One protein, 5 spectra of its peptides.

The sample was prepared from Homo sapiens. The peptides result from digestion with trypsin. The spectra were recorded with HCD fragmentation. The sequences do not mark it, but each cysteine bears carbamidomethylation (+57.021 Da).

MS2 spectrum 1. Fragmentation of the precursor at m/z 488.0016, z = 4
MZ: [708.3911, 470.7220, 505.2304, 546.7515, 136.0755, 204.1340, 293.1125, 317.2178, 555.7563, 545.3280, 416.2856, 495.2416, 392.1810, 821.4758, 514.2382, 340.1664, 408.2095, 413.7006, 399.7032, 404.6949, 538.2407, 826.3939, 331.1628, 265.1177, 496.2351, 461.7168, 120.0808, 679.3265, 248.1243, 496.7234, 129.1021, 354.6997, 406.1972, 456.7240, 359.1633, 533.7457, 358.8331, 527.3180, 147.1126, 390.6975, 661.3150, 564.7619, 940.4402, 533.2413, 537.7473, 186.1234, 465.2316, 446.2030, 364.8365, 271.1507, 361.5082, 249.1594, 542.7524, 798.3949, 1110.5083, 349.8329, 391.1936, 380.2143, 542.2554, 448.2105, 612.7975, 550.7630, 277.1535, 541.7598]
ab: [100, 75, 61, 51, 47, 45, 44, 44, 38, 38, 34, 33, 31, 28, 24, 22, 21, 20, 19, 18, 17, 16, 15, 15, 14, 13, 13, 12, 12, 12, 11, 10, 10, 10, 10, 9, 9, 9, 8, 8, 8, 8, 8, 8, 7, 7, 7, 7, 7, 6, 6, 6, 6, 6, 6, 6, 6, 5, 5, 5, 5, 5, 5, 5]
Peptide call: RNHSPSFNSTIYEVIGK (secure, 99%)
Labelled peaks:
147.1126  y1
204.1340  y2
317.2178  y3
416.2856  y4
545.3280  y5
708.3911  y6
354.6997  y6^2
821.4758  y7
271.1507  b2
408.2095  b3
495.2416  b4
248.1243  b4^2
679.3265  b6
340.1664  b6^2
826.3939  b7
413.7006  b7^2
940.4402  b8
470.7220  b8^2
514.2382  b9^2
564.7619  b10^2
129.1021  y1-H2O
186.1234  y2-H2O
527.3180  y5-H2O
661.3150  b6-H2O
331.1628  b6-H2O^2
404.6949  b7-H2O^2
461.7168  b8-H2O^2
505.2304  b9-H2O^2
1110.5083  b10-H2O
555.7563  b10-H2O^2
380.2143  a3
798.3949  a7
249.1594  int. IY-CO
265.1177  int. YE-CO
277.1535  int. IY
293.1125  int. YE
392.1810  int. YEV
406.1972  int. IYE
446.2030  int. PSFN
465.2316  int. STIY
120.0808  imm(F)
136.0755  imm(Y)

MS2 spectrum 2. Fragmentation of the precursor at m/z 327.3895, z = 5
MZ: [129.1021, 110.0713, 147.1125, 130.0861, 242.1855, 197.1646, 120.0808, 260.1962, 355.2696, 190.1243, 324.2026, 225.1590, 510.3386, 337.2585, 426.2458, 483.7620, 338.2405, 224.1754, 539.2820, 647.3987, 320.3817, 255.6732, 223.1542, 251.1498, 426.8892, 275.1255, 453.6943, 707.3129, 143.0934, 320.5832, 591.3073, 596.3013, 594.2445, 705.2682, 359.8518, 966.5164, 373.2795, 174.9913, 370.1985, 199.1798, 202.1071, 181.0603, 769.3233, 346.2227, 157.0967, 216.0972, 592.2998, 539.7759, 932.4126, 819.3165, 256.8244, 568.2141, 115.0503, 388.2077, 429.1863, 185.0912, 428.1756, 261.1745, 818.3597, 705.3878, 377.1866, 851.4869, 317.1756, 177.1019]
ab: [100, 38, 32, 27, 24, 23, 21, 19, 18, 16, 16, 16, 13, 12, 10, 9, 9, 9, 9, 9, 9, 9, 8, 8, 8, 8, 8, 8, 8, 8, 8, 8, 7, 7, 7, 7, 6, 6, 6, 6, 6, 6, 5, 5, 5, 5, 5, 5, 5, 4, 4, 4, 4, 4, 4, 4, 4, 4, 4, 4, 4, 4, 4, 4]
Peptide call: KLLPSQN(+0.98)GFHHILK (secure, 99%)
Labelled peaks:
147.1125  y1
260.1962  y2
373.2795  y3
510.3386  y4
255.6732  y4^2
647.3987  y5
324.2026  y5^2
851.4869  y7
426.2458  y7^2
966.5164  y8
483.7620  y8^2
591.3073  y10^2
426.8892  y11^3
242.1855  b2
355.2696  b3
129.1021  y1-H2O
130.0861  y1-NH3
224.1754  b2-H2O
225.1590  b2-NH3
337.2585  b3-H2O
338.2405  b3-NH3
261.1745  b5-H2O^2
157.0967  int. PS-CO
185.0912  int. PS
216.0972  int. SQ
223.1542  int. HI-CO
251.1498  int. HI
275.1255  int. HH
388.2077  int. HHI
428.1756  int. PSQN(+0.98)
110.0713  imm(H)
120.0808  imm(F)

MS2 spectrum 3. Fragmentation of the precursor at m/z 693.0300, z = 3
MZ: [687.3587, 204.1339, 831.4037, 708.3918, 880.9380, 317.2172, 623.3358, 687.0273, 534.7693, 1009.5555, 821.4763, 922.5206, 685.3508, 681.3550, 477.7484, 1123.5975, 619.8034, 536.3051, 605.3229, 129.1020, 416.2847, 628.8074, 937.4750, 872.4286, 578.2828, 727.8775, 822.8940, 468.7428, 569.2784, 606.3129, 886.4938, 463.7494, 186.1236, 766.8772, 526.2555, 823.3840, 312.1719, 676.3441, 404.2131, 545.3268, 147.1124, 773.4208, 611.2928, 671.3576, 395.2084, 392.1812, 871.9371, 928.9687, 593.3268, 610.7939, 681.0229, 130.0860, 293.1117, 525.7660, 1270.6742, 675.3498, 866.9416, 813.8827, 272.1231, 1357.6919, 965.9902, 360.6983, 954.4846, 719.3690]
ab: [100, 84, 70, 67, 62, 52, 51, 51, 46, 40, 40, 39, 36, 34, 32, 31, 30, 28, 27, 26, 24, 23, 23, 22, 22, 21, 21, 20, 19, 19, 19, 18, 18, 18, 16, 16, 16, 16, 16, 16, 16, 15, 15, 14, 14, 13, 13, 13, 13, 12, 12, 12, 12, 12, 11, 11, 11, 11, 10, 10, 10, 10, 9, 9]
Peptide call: KRNHSPSFNSTIYEVIGK (secure, 99%)
Labelled peaks:
147.1124  y1
204.1339  y2
317.2172  y3
416.2847  y4
545.3268  y5
708.3918  y6
821.4763  y7
922.5206  y8
1009.5555  y9
1123.5975  y10
1270.6742  y11
1357.6919  y12
727.8775  y13^2
536.3051  b4
623.3358  b5
312.1719  b5^2
360.6983  b6^2
404.2131  b7^2
954.4846  b8
477.7484  b8^2
534.7693  b9^2
578.2828  b10^2
628.8074  b11^2
685.3508  b12^2
766.8772  b13^2
831.4037  b14^2
880.9380  b15^2
937.4750  b16^2
965.9902  b17^2
129.1020  y1-H2O
130.0860  y1-NH3
186.1236  y2-H2O
719.3690  y13-NH3^2
605.3229  b5-H2O
606.3129  b5-NH3
395.2084  b7-H2O^2
468.7428  b8-H2O^2
525.7660  b9-H2O^2
526.2555  b9-NH3^2
569.2784  b10-H2O^2
619.8034  b11-H2O^2
676.3441  b12-H2O^2
822.8940  b14-NH3^2
871.9371  b15-H2O^2
872.4286  b15-NH3^2
928.9687  b16-NH3^2
687.0273  precursor-H2O^3
687.3587  precursor-NH3^3
272.1231  int. SPS
293.1117  int. YE
392.1812  int. YEV

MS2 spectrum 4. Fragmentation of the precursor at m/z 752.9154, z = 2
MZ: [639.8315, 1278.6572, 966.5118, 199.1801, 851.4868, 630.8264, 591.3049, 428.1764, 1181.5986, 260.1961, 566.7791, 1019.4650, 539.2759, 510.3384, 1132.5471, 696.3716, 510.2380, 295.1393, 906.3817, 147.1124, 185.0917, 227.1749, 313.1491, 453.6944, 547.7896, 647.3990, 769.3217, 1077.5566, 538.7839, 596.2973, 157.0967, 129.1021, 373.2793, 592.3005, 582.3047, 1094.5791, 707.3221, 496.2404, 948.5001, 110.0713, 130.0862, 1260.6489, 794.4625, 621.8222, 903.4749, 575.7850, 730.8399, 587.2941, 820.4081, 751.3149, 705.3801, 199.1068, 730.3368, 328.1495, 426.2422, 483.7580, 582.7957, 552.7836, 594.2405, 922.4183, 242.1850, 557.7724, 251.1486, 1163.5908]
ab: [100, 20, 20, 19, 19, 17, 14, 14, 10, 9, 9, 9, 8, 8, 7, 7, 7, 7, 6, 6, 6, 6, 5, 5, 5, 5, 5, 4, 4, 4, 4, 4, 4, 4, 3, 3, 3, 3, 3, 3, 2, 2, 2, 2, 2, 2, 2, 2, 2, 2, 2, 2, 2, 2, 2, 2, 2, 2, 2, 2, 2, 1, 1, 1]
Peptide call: LLPSQN(+0.98)GFHHILK (secure, 99%)
Labelled peaks:
147.1124  y1
260.1961  y2
373.2793  y3
510.3384  y4
647.3990  y5
794.4625  y6
851.4868  y7
426.2422  y7^2
966.5118  y8
483.7580  y8^2
1094.5791  y9
547.7896  y9^2
1181.5986  y10
591.3049  y10^2
1278.6572  y11
639.8315  y11^2
696.3716  y12^2
227.1749  b2
1132.5471  b10
566.7791  b10^2
129.1021  y1-H2O
130.0862  y1-NH3
242.1850  y2-H2O
539.2759  y9-NH3^2
1163.5908  y10-H2O
582.3047  y10-H2O^2
582.7957  y10-NH3^2
1260.6489  y11-H2O
630.8264  y11-H2O^2
557.7724  b10-H2O^2
199.1801  a2
157.0967  int. PS-CO
185.0917  int. PS
251.1486  int. HI
295.1393  int. PSQ-H2O
313.1491  int. PSQ
428.1764  int. PSQN(+0.98)
110.0713  imm(H)

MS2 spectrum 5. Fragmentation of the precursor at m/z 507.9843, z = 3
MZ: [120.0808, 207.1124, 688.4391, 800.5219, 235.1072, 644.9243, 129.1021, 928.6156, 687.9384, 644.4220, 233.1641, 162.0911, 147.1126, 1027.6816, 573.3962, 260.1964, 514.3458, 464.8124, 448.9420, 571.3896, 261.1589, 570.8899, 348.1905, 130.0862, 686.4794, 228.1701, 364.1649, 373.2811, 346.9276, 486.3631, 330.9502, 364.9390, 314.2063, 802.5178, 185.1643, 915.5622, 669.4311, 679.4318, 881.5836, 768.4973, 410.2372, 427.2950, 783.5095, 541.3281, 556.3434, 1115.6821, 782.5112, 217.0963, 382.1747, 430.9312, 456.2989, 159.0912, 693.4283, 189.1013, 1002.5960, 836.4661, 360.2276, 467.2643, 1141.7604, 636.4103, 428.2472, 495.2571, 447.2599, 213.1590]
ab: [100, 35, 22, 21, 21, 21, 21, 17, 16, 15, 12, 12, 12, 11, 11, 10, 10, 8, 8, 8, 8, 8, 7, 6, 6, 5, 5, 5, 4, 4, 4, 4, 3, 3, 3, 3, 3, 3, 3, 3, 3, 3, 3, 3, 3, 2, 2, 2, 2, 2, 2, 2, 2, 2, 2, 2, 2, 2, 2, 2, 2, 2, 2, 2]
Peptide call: FSFIVKNLSLLIK (secure, 99%)
Labelled peaks:
147.1126  y1
260.1964  y2
373.2811  y3
486.3631  y4
573.3962  y5
686.4794  y6
800.5219  y7
928.6156  y8
464.8124  y8^2
1027.6816  y9
514.3458  y9^2
570.8899  y10^2
644.4220  y11^2
687.9384  y12^2
235.1072  b2
382.1747  b3
495.2571  b4
836.4661  b7
129.1021  y1-H2O
130.0862  y1-NH3
782.5112  y7-H2O
456.2989  y8-NH3^2
217.0963  b2-H2O
364.1649  b3-H2O
207.1124  a2
467.2643  a4
185.1643  int. IV-CO
213.1590  int. IV
228.1701  int. VK
233.1641  int. FI-CO
261.1589  int. FI
314.2063  int. LSL
348.1905  int. SFI
360.2276  int. FIV
428.2472  int. NLSL
447.2599  int. SFIV
120.0808  imm(F)
571.3896  y10^2+i
644.9243  y11^2+i
688.4391  y12^2+i

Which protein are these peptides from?
Natural killer cell receptor 2B4 (CD244, Q9BZW8).

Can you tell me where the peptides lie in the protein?
KLLPSQNGFHHILK (55-68), LLPSQNGFHHILK (56-68), FSFIVKNLSLLIK (83-95), KRNHSPSFNSTIYEVIGK (330-347), RNHSPSFNSTIYEVIGK (331-347).

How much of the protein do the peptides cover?
The coverage comes to 45 of 370 residues, or 12%.